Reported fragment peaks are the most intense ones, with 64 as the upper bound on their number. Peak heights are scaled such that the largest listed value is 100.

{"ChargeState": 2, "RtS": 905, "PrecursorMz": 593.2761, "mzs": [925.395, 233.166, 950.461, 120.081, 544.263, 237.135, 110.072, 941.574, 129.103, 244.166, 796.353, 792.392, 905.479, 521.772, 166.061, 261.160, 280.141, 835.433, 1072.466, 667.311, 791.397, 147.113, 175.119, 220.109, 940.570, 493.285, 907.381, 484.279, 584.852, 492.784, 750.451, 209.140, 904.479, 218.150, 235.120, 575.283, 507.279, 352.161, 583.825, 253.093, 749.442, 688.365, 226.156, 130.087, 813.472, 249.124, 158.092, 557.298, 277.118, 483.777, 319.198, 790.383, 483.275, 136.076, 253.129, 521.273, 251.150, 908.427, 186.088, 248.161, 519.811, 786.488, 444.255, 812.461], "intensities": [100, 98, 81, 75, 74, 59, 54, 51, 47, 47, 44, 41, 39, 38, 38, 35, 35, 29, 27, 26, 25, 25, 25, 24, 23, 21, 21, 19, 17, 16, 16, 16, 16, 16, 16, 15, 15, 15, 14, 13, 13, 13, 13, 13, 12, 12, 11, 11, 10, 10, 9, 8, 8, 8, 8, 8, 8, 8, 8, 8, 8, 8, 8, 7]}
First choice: LFEEC[Carbamidomethyl]STATK
Confidence in the match: 0.99
Modifications: carbamidomethylation on C5 | Explained intensity: 33% | From protein: Si:ch1073-126c3.2 (si:ch1073-126c3.2, B8JME6) | Protein positions: 134-143 | Measured neutral mass: 1184.538 Da
Annotated peaks: 120.081: immonium F, 129.103: y1-H2O, 130.087: y1-NH3, 147.113: y1, 233.166: a2, 248.161: y2, 261.160: b2, 319.198: y3, 507.279: y5, 667.311: y6, 796.353: y7, 907.381: y8-H2O, 925.395: y8, 1072.466: y9

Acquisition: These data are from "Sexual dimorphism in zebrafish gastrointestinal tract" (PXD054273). The material is from Danio rerio. Sample details: material: gastrointestinal tract. Protease for the digest: trypsin. Fragmentation by HCD; spectra measured on Q Exactive HF.